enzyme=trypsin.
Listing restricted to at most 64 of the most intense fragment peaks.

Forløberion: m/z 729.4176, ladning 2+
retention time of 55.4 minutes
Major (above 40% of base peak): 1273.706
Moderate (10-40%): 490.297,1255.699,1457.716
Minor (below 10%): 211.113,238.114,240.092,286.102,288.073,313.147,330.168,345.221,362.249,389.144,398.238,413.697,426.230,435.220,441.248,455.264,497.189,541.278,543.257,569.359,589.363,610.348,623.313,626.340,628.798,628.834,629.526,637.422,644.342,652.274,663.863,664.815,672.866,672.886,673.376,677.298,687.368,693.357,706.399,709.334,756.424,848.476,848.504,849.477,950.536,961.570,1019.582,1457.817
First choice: LAPGTGIGTTVPFVK
Match confidence: probable
Other contenders: none close
Mods: none; Molecular formula: C68H112N16O19; Theoretical neutral mass: 1456.8290 Da; Precursor error: -5.7 ppm; Matched intensity: 71%; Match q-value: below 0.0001; Neutral mass: 1456.821 Da
Peak labels: {"internal PGTG": 313.15, "internal PGTGI": 426.23, "y4": 490.30, "y5": 589.36, "b7": 610.35, "y13-NH3(2+)": 628.83, "y14-H2O(2+)": 663.86, "y14(2+)": 672.89, "y6-NH3": 673.38, "y8": 848.48, "b11-H2O": 950.54, "y9": 961.57, "y13-H2O": 1255.70, "y13": 1273.71, "precursor": 1457.82}